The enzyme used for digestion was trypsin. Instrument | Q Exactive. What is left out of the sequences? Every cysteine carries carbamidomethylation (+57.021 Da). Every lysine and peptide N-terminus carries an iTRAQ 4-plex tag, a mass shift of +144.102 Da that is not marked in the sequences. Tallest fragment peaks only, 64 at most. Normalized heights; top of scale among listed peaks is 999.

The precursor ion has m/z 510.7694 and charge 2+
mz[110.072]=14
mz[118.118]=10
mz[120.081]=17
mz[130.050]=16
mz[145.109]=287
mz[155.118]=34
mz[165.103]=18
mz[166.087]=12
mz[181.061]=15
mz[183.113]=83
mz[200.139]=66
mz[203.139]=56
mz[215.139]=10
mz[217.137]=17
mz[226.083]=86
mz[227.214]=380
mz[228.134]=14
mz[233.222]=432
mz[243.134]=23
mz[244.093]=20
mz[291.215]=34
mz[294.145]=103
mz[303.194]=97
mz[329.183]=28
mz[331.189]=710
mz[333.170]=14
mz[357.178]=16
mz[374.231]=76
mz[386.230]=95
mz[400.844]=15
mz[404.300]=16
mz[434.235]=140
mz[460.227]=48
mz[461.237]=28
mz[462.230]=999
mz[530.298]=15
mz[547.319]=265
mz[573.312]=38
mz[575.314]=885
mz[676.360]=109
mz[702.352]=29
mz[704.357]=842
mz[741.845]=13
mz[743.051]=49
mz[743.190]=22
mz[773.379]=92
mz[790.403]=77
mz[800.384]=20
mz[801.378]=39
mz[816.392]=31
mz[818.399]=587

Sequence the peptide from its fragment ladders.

Converting the precursor at m/z 510.7694 (2+) to neutral mass gives 1019.524 Da.

The b ladder begins at 1.007 (a proton) and is read from the N-terminus:
b1 331.189: +330.182 = W with the terminal +144.10
b2 462.230: +131.041 = M
b3 575.314: +113.084 = L/I
b4 704.357: +129.043 = E
b5 818.399: +114.042 = N
What remains between the final b ion and the whole peptide (MH+, less water)? 184.12 = a gap that could be A + L/I

So far the sequence reads WMLEN(184.12 Da), with masses in place of the unread parts. L stands for leucine or isoleucine, which have the same mass.

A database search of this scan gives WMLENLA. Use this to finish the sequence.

184.12 Da is LA, whose residues add up to 184.121.
Peptide mass: 1019.523 Da (calculated).

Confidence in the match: high
Identified fragments: [(145.109, "cleaved tag"), (200.139, "int NL-CO"), (203.139, "y2"), (215.139, "int LE-CO"), (226.083, "int EN-H2O"), (228.134, "int NL"), (243.134, "int LE"), (244.093, "int EN"), (303.194, "a1"), (331.189, "b1"), (357.178, "int LEN"), (434.235, "a2"), (462.230, "b2"), (547.319, "a3"), (575.314, "b3"), (676.360, "a4"), (704.357, "b4"), (790.403, "a5"), (800.384, "b5-H2O"), (801.378, "b5-NH3"), (818.399, "b5")]